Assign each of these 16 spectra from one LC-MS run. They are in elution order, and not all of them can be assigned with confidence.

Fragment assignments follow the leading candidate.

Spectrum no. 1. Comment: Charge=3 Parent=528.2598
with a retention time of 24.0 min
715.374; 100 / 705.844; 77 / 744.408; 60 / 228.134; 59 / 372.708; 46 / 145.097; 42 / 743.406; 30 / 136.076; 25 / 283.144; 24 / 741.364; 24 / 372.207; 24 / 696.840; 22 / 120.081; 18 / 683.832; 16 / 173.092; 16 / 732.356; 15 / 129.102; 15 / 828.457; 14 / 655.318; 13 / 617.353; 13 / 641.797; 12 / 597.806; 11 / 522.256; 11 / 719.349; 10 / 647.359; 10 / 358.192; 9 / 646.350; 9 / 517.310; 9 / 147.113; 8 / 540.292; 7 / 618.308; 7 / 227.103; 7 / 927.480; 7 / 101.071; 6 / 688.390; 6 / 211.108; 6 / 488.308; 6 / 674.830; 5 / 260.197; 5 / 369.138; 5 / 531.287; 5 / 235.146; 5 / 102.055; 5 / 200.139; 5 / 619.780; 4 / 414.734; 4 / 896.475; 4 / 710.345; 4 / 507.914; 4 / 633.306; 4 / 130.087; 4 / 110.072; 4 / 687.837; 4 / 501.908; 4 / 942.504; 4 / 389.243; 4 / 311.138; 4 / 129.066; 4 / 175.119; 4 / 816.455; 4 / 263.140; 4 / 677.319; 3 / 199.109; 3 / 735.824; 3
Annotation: {"129.102": "y1-H2O", "130.087": "y1-NH3", "145.097": "a2", "147.113": "y1", "173.092": "b2", "228.134": "int. GIG", "522.256": "p-H2O^3", "531.287": "y10-H2O^2", "540.292": "y10^2", "597.806": "y11^2", "641.797": "b12^2", "655.318": "y12^2", "696.840": "y13-H2O^2", "705.844": "y13^2", "732.356": "y14-H2O^2", "741.364": "y14^2", "927.480": "b9-H2O"}
Putative IDs: {"TATDDLTKVEGIGPK + a calcium ion in place of two protons (+37.947 Da) (site open)": "probable, 90%"}
Species: Cellulophaga lytica
Precursor neutral mass: 1581.758 Da

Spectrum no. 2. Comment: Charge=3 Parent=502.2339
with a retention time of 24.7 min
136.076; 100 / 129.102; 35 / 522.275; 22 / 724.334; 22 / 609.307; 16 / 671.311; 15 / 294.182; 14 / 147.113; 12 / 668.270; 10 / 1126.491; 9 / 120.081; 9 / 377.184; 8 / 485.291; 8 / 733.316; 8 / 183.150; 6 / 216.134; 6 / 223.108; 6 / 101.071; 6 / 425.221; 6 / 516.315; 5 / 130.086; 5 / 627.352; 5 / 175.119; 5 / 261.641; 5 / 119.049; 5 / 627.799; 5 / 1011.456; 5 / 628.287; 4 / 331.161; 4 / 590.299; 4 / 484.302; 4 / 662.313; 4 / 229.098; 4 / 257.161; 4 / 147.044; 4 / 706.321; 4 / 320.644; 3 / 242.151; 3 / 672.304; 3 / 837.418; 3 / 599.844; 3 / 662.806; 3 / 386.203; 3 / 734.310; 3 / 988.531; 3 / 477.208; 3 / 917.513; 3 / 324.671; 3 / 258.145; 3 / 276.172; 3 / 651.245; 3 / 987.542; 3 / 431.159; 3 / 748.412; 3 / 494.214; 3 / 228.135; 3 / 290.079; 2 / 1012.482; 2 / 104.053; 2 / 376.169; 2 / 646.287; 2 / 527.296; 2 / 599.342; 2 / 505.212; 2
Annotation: {"104.053": "immonium M", "120.081": "immonium F", "129.102": "y1-H2O", "130.086": "y1-NH3", "136.076": "immonium Y", "147.113": "y1", "216.134": "int. SK", "223.108": "a2", "261.641": "y4^2", "276.172": "y2-H2O", "290.079": "int. DC[+71.0371]", "294.182": "y2", "331.161": "int. SKD", "376.169": "y9^3", "425.221": "y3", "431.159": "int. DSPM", "505.212": "int. SKDC[+71.0371]", "522.275": "y4", "609.307": "y5", "627.799": "y10^2", "651.245": "b5-NH3", "662.313": "y11-H2O^2", "662.806": "y11-NH3^2", "668.270": "b5", "671.311": "y11^2", "706.321": "y6-H2O", "724.334": "y6", "837.418": "y7", "1011.456": "y8", "1126.491": "y9"}
Putative IDs: {"YSKDC[+71.0371]LDSPMFK": "probable, 90%"}
Species: Cellulophaga lytica
Precursor neutral mass: 1503.680 Da

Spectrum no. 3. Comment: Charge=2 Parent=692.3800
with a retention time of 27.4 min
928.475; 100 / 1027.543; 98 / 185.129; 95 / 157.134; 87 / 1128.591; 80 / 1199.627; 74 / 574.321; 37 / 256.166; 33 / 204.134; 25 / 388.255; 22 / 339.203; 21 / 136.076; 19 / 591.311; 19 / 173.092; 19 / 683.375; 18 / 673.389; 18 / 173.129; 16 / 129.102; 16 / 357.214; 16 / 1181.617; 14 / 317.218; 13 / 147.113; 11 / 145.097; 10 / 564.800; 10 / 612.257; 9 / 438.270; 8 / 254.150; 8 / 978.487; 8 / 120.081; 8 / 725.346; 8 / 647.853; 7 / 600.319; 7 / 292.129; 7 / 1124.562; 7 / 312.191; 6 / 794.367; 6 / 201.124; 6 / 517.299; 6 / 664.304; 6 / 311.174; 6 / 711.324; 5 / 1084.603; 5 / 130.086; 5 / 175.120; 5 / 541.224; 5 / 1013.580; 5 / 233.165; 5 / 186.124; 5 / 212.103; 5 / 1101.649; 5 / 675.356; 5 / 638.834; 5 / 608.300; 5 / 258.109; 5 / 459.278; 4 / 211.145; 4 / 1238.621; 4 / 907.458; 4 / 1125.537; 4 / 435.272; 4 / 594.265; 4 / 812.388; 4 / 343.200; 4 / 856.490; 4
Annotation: {"129.102": "y1-H2O", "130.086": "y1-NH3", "145.097": "int. AT-CO", "147.113": "y1", "157.134": "a2", "173.092": "int. AT", "173.129": "int. TV-CO", "185.129": "b2", "186.124": "y2-H2O", "201.124": "int. TV", "204.134": "y2", "256.166": "b3", "258.109": "int. GEA", "317.218": "y3", "339.203": "b4-H2O", "357.214": "b4", "388.255": "y4", "438.270": "b5-H2O", "517.299": "y5", "564.800": "y12^2", "574.321": "y6", "591.311": "y13-H2O^2", "600.319": "y13^2", "647.853": "y14-H2O^2", "673.389": "y7", "683.375": "p-H2O^2", "928.475": "y10", "978.487": "b11-H2O", "1027.543": "y11", "1128.591": "y12", "1181.617": "y13-H2O", "1199.627": "y13"}
Putative IDs: {"ALATVN[-17.0265]GTVGEALGK": "favoured, 70%"}
Precursor neutral mass: 1382.745 Da

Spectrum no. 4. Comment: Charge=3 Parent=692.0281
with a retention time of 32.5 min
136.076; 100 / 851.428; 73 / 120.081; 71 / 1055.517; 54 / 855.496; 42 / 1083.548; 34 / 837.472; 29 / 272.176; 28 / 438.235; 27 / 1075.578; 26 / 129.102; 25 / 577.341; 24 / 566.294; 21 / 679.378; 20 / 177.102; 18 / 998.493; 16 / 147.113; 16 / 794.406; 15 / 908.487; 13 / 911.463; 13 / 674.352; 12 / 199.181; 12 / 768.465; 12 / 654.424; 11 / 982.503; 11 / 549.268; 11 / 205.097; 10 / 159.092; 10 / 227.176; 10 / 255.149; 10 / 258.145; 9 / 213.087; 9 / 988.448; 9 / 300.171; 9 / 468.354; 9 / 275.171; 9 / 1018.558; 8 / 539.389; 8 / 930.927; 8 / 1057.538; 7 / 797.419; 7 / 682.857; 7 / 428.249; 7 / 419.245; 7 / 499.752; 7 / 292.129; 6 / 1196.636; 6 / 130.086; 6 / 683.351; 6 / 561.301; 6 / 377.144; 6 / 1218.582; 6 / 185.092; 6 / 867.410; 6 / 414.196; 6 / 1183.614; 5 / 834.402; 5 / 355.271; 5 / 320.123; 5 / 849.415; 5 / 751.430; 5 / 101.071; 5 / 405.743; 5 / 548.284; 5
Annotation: {"101.071": "immonium Q", "120.081": "immonium F", "129.102": "y1-H2O", "130.086": "y1-NH3", "136.076": "immonium Y", "147.113": "y1", "177.102": "int. GF-CO", "199.181": "int. LL-CO", "205.097": "int. GF", "227.176": "int. LL", "258.145": "y2-NH3", "275.171": "y2", "292.129": "int. QY", "320.123": "int. FGD", "355.271": "b3", "377.144": "int. GFGD", "414.196": "int. LADN", "419.245": "b8-H2O^2", "428.249": "b8^2", "438.235": "y3", "468.354": "b4", "499.752": "y8^2", "539.389": "b5", "548.284": "y4-H2O", "549.268": "y4-NH3", "566.294": "y4", "654.424": "b6", "679.378": "y5", "751.430": "b7-NH3", "768.465": "b7", "794.406": "y6", "834.402": "y7-NH3", "851.428": "y7", "855.496": "b8", "998.493": "y8", "1018.558": "b9", "1055.517": "y9", "1075.578": "b10", "1218.582": "y10"}
Putative IDs: {"KLLLADNSYGFGDIQYQK isolated at M+1": "secure, 99%"}
Chemical formula: C95H145N23O29
Cleavages seen: 15 of 17
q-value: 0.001
Species: Cellulophaga lytica
Precursor neutral mass: 2073.062 Da (M+1 peak)

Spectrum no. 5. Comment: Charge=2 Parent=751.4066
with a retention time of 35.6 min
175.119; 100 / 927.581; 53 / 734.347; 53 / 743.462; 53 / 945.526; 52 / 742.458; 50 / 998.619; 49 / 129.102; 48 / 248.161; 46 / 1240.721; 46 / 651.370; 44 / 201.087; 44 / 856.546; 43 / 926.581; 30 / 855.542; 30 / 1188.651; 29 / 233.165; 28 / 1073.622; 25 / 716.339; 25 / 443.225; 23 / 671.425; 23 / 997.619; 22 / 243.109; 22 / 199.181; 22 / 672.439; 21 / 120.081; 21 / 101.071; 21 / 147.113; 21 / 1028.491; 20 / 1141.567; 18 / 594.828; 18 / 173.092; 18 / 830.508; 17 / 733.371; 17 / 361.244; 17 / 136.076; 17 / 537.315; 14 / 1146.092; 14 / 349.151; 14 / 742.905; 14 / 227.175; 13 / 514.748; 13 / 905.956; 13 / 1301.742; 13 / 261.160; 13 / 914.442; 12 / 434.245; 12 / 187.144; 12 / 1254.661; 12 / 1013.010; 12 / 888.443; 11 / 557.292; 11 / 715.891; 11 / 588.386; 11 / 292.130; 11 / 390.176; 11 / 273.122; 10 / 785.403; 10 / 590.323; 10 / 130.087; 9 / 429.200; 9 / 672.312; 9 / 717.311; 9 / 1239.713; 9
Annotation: {"129.102": "y1-H2O", "130.087": "y1-NH3", "147.113": "y1", "173.092": "a2", "201.087": "b2", "248.161": "y2", "361.244": "y3", "429.200": "b4", "514.748": "b9^2", "537.315": "y9^2", "557.292": "b5", "594.828": "y10^2", "651.370": "y11^2", "715.891": "y12^2", "742.905": "p-NH3^2", "785.403": "b7", "830.508": "y7", "914.442": "b8", "945.526": "y8", "1028.491": "b9", "1073.622": "y9", "1141.567": "b10", "1188.651": "y10", "1254.661": "b11", "1301.742": "y11"}
Putative IDs: {"AELDKDLENLLTK": "probable, 90%"}
Chemical formula: C65H112N16O24
Precursor error: -3.3 ppm
Cleavages seen: 12 of 12
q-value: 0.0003
Species: Cellulophaga lytica
Precursor neutral mass: 1500.799 Da
Cleavage: one end was not made by the enzyme

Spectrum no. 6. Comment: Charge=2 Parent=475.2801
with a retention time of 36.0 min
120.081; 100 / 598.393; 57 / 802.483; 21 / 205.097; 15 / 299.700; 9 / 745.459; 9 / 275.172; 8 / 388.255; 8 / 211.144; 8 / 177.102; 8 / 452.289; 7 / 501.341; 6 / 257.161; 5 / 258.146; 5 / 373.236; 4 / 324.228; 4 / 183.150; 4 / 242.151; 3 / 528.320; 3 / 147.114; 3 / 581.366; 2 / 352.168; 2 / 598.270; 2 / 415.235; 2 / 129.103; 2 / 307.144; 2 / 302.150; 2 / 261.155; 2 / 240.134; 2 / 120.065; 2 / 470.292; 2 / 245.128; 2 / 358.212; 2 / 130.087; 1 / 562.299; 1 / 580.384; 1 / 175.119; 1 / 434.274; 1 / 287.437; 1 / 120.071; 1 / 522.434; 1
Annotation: {"120.081": "immonium F", "129.103": "y1-H2O", "130.087": "y1-NH3", "147.114": "y1", "177.102": "a2", "183.150": "int. PL-CO", "205.097": "b2", "211.144": "int. PL", "242.151": "int. IQ", "245.128": "int. FP", "257.161": "y2-H2O", "258.146": "y2-NH3", "275.172": "y2", "299.700": "y5^2", "302.150": "int. GFP", "324.228": "int. PLI", "352.168": "b3", "358.212": "int. FPL", "373.236": "y6^2", "388.255": "y3", "415.235": "int. GFPL", "452.289": "int. PLIQ", "501.341": "y4", "562.299": "b5", "581.366": "y5-NH3", "598.393": "y5", "745.459": "y6", "802.483": "y7"}
Putative IDs: {"FGFPLIQK": "secure, 99%"}
Chemical formula: C48H72N10O10
Precursor error: +2.5 ppm
Cleavages seen: 7 of 7
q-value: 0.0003
Species: Cellulophaga lytica
Precursor neutral mass: 948.546 Da
Cleavage: one end was not made by the enzyme

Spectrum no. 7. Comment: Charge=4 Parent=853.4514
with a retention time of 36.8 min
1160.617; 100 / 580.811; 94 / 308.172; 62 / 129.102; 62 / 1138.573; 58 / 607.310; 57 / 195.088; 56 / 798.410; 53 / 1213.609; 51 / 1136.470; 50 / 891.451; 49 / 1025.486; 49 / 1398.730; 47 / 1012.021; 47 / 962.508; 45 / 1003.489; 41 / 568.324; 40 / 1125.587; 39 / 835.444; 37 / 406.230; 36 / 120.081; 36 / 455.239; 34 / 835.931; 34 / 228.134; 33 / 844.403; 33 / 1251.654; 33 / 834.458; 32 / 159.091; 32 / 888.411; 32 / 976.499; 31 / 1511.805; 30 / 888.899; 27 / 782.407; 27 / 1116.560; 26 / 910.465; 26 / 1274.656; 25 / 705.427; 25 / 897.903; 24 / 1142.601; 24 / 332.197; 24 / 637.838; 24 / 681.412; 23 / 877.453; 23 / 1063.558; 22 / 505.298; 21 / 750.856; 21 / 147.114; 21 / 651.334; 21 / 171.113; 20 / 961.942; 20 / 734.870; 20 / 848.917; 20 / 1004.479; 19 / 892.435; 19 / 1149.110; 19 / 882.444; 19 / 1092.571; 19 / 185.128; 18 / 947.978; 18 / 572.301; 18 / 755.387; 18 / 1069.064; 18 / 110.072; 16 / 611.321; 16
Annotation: {"120.081": "immonium F", "129.102": "y1-H2O", "147.114": "y1", "159.091": "y3-H2O^2", "171.113": "int. LG", "185.128": "b2", "228.134": "int. LN", "332.197": "b3", "406.230": "y4", "505.298": "y5", "572.301": "y11-NH3^2", "580.811": "y11^2", "637.838": "y12^2", "651.334": "b17^3", "705.427": "y7", "798.410": "b14^2", "834.458": "y8", "882.444": "b15-H2O^2", "891.451": "b15^2", "947.978": "b16^2", "962.508": "y9", "976.499": "b17^2", "1003.489": "b18-NH3^2", "1012.021": "b18^2", "1063.558": "y10", "1116.560": "b20-H2O^2", "1125.587": "b20^2", "1142.601": "y11-H2O", "1160.617": "y11", "1274.656": "y12"}
Putative IDs: {"IAFVKKDEAQTYNSWLGALNPTQESLVATSK isolated at M+1": "secure, 99%"}
Chemical formula: C153H241N39O49
Cleavages seen: 16 of 30
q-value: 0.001
Species: Cellulophaga lytica
Precursor neutral mass: 3409.776 Da (M+1 peak)

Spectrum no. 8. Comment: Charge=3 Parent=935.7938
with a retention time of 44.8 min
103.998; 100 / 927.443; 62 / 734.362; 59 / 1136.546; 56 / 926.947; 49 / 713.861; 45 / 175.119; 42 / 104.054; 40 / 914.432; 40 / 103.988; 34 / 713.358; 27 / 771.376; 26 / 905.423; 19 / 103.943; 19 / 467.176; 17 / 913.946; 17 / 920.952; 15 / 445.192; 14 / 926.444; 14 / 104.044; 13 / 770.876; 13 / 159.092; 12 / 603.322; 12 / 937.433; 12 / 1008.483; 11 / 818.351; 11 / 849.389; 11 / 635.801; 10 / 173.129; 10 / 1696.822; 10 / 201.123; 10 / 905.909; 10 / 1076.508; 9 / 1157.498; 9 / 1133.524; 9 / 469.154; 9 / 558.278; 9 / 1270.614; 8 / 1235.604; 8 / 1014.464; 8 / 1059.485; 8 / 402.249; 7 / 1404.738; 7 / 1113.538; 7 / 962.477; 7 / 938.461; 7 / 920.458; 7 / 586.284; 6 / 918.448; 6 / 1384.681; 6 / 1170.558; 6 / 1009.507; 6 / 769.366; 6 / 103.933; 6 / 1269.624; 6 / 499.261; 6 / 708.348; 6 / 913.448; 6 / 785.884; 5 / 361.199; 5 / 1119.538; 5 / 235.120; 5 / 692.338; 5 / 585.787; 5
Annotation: {"159.092": "immonium W", "175.119": "y1", "235.120": "b2", "361.199": "y2", "585.787": "b11^2", "586.284": "b11^2 M+1", "692.338": "b13^2", "708.348": "y5", "818.351": "b7", "1008.483": "y8", "1014.464": "b9", "1113.538": "b10", "1119.538": "y9-NH3", "1136.546": "y9", "1170.558": "b11", "1235.604": "y10", "1269.624": "b12"}
Putative IDs: {"HPGYAEYPVVGVNWVQATQFAEWR isolated at M+1": "probable, 95%"}
Chemical formula: C132H182N34O35
Cleavages seen: 13 of 23
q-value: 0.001
Species: Cellulophaga lytica
Precursor neutral mass: 2804.360 Da (M+1 peak)

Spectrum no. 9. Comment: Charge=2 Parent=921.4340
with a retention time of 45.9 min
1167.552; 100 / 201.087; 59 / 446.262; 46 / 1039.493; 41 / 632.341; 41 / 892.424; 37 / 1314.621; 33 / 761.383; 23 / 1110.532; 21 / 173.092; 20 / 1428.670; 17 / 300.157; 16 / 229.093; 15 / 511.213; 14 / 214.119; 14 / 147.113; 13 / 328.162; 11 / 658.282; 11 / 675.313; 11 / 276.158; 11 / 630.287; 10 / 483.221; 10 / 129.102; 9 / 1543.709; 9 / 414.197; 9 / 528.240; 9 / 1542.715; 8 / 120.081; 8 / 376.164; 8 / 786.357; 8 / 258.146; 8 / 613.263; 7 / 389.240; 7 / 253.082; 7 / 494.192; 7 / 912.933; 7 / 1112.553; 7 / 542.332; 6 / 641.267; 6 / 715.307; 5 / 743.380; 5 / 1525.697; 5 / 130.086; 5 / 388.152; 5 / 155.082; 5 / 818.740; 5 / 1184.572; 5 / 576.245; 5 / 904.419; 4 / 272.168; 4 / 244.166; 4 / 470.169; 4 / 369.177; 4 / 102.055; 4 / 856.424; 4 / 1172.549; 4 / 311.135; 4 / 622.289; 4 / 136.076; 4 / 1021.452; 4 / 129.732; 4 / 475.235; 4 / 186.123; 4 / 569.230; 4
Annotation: {"102.055": "immonium E", "120.081": "immonium F", "129.102": "y1-H2O", "130.086": "y1-NH3", "147.113": "y1", "173.092": "a2", "186.123": "int. VN-CO", "201.087": "b2", "214.119": "int. VN", "229.093": "int. NN", "258.146": "y2-H2O", "276.158": "y2", "300.157": "b3", "328.162": "int. VNN", "376.164": "int. NNF", "389.240": "y3", "414.197": "b4", "446.262": "y4", "511.213": "b5-NH3", "528.240": "b5", "632.341": "y5", "658.282": "b6-NH3", "675.313": "b6", "715.307": "b7-NH3", "743.380": "y6-H2O", "761.383": "y6", "892.424": "y7", "1039.493": "y8", "1110.532": "y9", "1167.552": "y10", "1314.621": "y11", "1428.670": "y12", "1542.715": "y13", "1543.709": "y13 M+1"}
Putative IDs: {"AEVNNFGAFMEWGLEK": "secure, 99%"}
Chemical formula: C84H120N20O25S
Precursor error: +4.4 ppm
Cleavages seen: 14 of 15
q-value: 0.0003
Species: Cellulophaga lytica
Precursor neutral mass: 1840.853 Da
Cleavage: one end was not made by the enzyme

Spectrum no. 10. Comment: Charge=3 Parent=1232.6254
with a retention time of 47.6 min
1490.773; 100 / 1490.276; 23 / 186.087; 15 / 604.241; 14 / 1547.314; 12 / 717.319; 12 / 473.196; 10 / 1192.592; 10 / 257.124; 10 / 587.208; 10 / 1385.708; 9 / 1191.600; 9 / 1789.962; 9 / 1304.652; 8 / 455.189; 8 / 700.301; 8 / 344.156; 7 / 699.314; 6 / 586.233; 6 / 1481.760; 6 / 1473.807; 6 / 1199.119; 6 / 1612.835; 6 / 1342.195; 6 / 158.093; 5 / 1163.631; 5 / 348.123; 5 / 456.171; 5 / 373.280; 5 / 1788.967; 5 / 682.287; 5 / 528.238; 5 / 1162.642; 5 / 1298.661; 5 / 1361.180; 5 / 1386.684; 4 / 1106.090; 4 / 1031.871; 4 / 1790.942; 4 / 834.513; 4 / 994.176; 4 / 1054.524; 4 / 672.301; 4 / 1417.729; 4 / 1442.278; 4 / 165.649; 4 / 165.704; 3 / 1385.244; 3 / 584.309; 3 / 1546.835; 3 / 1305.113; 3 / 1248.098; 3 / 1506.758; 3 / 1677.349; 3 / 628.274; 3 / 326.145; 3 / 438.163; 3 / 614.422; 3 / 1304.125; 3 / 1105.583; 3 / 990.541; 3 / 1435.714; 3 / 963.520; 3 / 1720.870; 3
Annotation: {"158.093": "a2", "186.087": "b2", "257.124": "b3", "326.145": "b4-H2O", "344.156": "b4", "348.123": "int. SEM", "373.280": "y3", "455.189": "b5-H2O", "456.171": "b5-NH3", "473.196": "b5", "586.233": "b6-H2O", "587.208": "b6-NH3", "604.241": "b6", "614.422": "y5", "699.314": "b7-H2O", "700.301": "b7-NH3", "717.319": "b7", "834.513": "y7", "963.520": "y17^2", "1105.583": "y20^2", "1106.090": "y20^2 M+1", "1162.642": "y10", "1473.807": "y13", "1481.760": "y27-NH3^2", "1490.276": "y27^2", "1546.835": "y28^2", "1788.967": "y16", "1789.962": "y16 M+1"}
Putative IDs: {"NAASEMLPLSSAQWGNIHPFAPVDQAEGYQILLK": "probable, 90%"}
Chemical formula: C167H255N43O50S
Precursor error: +2.4 ppm
Cleavages seen: 14 of 33
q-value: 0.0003
Species: Cellulophaga lytica
Precursor neutral mass: 3694.854 Da
Cleavage: one end was not made by the enzyme

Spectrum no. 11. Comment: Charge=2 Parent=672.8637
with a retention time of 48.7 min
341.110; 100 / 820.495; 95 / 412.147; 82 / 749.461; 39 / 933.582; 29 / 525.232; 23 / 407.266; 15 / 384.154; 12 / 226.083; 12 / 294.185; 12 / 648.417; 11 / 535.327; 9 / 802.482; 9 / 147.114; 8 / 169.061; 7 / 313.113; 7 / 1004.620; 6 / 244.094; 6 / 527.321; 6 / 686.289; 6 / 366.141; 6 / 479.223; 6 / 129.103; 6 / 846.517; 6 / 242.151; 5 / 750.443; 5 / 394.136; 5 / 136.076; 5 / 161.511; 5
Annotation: {"129.103": "y1-H2O", "147.114": "y1", "169.061": "b2", "226.083": "b3", "242.151": "int. LQ", "244.094": "int. GDA", "294.185": "y2", "313.113": "a4", "341.110": "b4", "384.154": "a5", "394.136": "b5-H2O", "407.266": "y3", "412.147": "b5", "525.232": "b6", "535.327": "y4", "648.417": "y5", "749.461": "y6", "802.482": "y7-H2O", "820.495": "y7", "933.582": "y8", "1004.620": "y9"}
Putative IDs: {"AN[-17.0265]GDALATLQLFK": "favoured, 70%"}
Precursor neutral mass: 1343.713 Da

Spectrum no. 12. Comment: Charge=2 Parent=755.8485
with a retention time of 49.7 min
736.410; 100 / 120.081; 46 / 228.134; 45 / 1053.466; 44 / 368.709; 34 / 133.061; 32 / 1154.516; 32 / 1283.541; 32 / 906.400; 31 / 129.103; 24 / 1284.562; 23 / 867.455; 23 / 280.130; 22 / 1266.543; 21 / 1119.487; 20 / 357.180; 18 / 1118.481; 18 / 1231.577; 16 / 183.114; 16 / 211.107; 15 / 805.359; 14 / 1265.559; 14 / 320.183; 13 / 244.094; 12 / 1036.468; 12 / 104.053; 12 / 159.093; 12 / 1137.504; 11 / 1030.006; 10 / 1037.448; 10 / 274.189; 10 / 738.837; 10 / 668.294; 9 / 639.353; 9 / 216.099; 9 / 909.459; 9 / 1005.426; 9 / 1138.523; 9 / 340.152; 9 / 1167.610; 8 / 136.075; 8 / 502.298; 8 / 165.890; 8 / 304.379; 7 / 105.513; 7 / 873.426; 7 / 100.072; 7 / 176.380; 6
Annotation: {"120.081": "immonium F", "133.061": "y1", "211.107": "b2-NH3", "216.099": "int. NE-CO", "228.134": "b2", "244.094": "int. NE", "280.130": "y2", "340.152": "b3-NH3", "357.180": "b3", "805.359": "y6", "906.400": "y7", "1053.466": "y8", "1118.481": "b9", "1119.487": "b9 M+1", "1137.504": "y9-NH3", "1154.516": "y9", "1231.577": "b10", "1265.559": "y10-H2O", "1266.543": "y10-NH3", "1283.541": "y10"}
Putative IDs: {"LNETFTFNELFN + a sodium ion in place of a proton (+21.982 Da) (site open)": "probable, 90%"}
Species: Cellulophaga lytica
Precursor neutral mass: 1509.682 Da

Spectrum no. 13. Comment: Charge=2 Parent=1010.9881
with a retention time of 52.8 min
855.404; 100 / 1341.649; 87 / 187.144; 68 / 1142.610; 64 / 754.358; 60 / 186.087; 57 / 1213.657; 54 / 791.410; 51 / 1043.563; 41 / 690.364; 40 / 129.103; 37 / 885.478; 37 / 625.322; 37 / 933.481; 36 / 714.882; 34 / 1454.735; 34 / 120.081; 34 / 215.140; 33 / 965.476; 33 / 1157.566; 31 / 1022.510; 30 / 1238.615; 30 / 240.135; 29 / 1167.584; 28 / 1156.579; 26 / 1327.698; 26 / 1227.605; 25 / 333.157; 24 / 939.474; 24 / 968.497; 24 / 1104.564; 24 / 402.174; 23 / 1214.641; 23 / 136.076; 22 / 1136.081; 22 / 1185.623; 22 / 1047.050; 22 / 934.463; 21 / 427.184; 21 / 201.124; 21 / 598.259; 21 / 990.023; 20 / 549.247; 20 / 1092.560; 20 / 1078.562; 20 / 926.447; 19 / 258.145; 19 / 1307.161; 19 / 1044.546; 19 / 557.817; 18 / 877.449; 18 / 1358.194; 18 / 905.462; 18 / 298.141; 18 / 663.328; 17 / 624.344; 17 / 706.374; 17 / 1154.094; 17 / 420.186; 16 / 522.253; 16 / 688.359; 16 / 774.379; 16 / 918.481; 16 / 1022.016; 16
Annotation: {"120.081": "immonium F", "129.103": "y1-H2O", "136.076": "immonium Y", "186.087": "b2", "333.157": "b3", "402.174": "b4-H2O", "420.186": "b4", "549.247": "b5-H2O", "625.322": "y5", "939.474": "y8", "1167.584": "y10", "1238.615": "y11", "1341.649": "y12", "1454.735": "y13"}
Putative IDs: {"ANFSFICADLSNLSEYVK": "probable, 90%"}
Species: Cellulophaga lytica
Precursor neutral mass: 2019.962 Da

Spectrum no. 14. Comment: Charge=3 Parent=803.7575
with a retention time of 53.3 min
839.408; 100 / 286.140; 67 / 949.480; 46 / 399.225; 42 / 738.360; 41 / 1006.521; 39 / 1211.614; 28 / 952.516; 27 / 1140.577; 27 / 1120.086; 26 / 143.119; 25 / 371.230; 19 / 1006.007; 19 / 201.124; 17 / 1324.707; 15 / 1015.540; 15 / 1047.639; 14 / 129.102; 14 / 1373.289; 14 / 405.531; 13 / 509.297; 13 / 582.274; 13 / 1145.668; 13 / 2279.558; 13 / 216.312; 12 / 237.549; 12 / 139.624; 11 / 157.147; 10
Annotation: {"143.119": "a2", "286.140": "b3", "371.230": "a4", "399.225": "b4", "582.274": "y4", "738.360": "y6", "839.408": "y7", "949.480": "y18^2", "1120.086": "y21^2", "1140.577": "y10", "1211.614": "y11", "1324.707": "y12"}
Putative IDs: {"AVDIIGMGAEKLASTITGVEMFR": "probable, 90%"}
Chemical formula: C105H177N27O33S2
Precursor error: +2.6 ppm
Cleavages seen: 10 of 22
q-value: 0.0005
Species: Cellulophaga lytica
Precursor neutral mass: 2408.251 Da
Cleavage: one end was not made by the enzyme

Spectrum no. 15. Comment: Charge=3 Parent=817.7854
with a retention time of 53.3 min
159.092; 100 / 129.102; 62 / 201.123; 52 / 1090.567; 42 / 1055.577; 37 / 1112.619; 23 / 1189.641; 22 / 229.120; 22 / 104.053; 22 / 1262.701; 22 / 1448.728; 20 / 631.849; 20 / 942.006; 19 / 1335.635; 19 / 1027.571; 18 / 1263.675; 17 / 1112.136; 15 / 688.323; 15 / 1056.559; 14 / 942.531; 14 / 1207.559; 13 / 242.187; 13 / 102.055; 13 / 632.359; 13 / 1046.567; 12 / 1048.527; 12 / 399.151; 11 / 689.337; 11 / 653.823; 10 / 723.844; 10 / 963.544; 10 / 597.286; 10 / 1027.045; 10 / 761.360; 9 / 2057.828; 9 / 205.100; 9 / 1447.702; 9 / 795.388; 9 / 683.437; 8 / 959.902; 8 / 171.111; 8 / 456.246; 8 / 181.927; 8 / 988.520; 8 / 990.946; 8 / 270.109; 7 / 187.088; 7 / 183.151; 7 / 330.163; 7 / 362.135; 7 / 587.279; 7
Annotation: {"102.055": "immonium E", "129.102": "y1-H2O", "201.123": "a2", "229.120": "b2", "242.187": "y2-H2O", "456.246": "b5", "631.849": "y11^2", "942.006": "y17^2", "963.544": "y8", "1027.045": "y19^2", "1046.567": "y9-H2O", "1055.577": "y20^2", "1090.567": "b11", "1112.136": "y21^2", "1189.641": "b12", "1262.701": "y11"}
Putative IDs: {"DIIGGILAVTDVPTTAEFLDKIK with a sodium ion in place of a proton (+21.982 Da); the site is not settled": "uncertain, 40%"}
Precursor neutral mass: 2450.334 Da

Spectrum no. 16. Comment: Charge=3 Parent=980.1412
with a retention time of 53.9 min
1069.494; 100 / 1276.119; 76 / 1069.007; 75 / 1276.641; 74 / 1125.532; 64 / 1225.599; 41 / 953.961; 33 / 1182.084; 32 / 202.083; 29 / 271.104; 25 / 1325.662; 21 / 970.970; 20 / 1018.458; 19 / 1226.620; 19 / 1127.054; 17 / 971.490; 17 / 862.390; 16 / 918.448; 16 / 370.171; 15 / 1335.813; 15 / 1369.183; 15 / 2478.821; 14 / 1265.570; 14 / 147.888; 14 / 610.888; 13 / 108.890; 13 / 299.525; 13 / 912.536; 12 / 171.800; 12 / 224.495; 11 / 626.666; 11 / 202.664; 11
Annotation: {"202.083": "b2", "271.104": "b3-H2O", "370.171": "b4-H2O", "918.448": "y15^2", "953.961": "y16^2", "1018.458": "y17^2", "1069.007": "y18^2", "1125.532": "y19^2", "1182.084": "y20^2", "1225.599": "y21^2", "1276.119": "y22^2", "1325.662": "y23^2", "1369.183": "y24^2"}
Putative IDs: {"NSSVTSLITEAISTASTYTEYREQMR": "probable, 90%"}
Chemical formula: C123H200N34O47S
Precursor error: -0.3 ppm
Cleavages seen: 10 of 25
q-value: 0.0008
Species: Cellulophaga lytica
Precursor neutral mass: 2937.402 Da
Cleavage: one end was not made by the enzyme

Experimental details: Species listed for the study: Cellulophaga lytica and Pseudosulfitobacter pseudonitzschiae. Conditions of this sample: material: cells from agar colonies; medium: RMAR agar (1.2% agar). The peptides result from digestion with trypsin. Instrument = Orbitrap Exploris 480; fragmentation = HCD.